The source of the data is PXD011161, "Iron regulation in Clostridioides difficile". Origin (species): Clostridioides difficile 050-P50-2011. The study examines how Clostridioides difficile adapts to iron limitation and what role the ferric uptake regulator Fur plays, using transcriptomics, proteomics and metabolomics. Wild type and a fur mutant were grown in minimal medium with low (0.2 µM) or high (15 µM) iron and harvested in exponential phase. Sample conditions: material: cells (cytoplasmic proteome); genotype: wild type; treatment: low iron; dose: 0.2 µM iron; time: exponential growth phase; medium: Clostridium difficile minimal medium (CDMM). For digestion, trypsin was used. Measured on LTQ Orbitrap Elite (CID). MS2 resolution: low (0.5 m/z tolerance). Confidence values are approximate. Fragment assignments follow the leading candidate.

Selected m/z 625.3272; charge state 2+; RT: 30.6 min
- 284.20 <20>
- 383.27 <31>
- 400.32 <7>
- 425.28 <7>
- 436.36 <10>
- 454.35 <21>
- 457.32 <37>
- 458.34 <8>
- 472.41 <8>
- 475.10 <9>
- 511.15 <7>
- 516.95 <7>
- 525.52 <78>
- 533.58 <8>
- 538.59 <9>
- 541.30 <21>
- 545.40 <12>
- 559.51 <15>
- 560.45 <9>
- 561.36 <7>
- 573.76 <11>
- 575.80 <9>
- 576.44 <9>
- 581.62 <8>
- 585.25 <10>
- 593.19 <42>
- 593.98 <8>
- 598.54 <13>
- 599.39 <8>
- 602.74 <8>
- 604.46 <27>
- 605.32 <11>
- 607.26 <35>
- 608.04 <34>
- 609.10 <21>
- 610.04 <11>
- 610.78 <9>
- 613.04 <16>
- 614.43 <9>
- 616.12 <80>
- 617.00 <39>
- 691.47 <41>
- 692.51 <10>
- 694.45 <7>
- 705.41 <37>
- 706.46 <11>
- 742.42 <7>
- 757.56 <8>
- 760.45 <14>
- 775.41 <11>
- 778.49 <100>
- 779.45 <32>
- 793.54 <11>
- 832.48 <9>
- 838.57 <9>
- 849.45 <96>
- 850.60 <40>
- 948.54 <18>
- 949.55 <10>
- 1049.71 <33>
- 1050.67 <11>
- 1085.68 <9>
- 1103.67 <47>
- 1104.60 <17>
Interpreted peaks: b3-H2O (284.20) | y4 (400.32) | y9^2+ (425.28) | b5-H2O (454.35) | y5 (457.32) | y5 isotope (458.34) | b5 (472.41) | y10^2+ (475.10) | y11^2+ (525.52) | b6-H2O (541.30) | b6 (559.51) | y6 (604.46) | y6 isotope (605.32) | prec-H2O^2+ (616.12) | y7 (691.47) | y7 isotope (692.51) | y8-H2O (760.45) | b8-H2O (775.41) | y8 (778.49) | y8 isotope (779.45) | b8 (793.54) | b9-H2O or y9-NH3 (832.48) | y9 (849.45) | y10 (948.54) | y10 isotope (949.55) | y11 (1049.71) | y11 isotope (1050.67) | b12-H2O (1085.68) | b12 (1103.67) | b12 isotope (1104.60)
Leading candidate: SITVASSM[Oxidation]GPGVK
Conf.: 0.99
Other contenders: none close
Formula: C52H92N14O19S
Precursor error: +1.2 ppm
Explained intensity: 61%
Backbone bonds with an ion: 9 of 12
Protein's organism: Clostridioides difficile
Neutral mass: 1248.640 Da
Residues the ladder does not order: S1-I2, P10-V12